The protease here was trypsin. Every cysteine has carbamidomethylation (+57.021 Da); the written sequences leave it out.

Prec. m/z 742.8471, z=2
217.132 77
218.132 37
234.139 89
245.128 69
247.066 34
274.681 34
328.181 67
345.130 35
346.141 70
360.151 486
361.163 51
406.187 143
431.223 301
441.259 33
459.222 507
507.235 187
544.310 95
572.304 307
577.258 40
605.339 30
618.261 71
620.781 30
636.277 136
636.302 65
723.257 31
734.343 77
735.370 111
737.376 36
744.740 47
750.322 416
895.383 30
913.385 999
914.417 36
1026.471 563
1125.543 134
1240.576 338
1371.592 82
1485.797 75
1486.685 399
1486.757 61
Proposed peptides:
1) IMDVLYNETGDSK [0.99]
PTMs: none
Molecular formula: C63H101N15O24S
Mass error: -4.6 ppm
Intensity explained: 79%
Specificity: one end was not made by the enzyme
Order not fixed by the main ion series: G10-D11, S12-K13
Fragment assignments:
- 913.385: y(8)
- 1026.471: y(9)
- 459.222: b(4)
- 360.151: b(3)
- 750.322: y(7)
- 1240.576: y(11)
- 572.304: b(5)
- 507.235: y(5)
- 406.187: y(4)
- 636.277: y(6)
- 1125.543: y(10)
- 735.370: b(6)
- 544.310: a(5)
- 234.139: y(2)
- 1371.592: y(12)
- 734.343: precursor-NH3++
- 217.132: a(2)
- 618.261: y(6)-H2O
- 346.141: int(MDV)
- 245.128: b(2)
- 328.181: int(DVL)
- 620.781: y(11)++
- 895.383: y(8)-H2O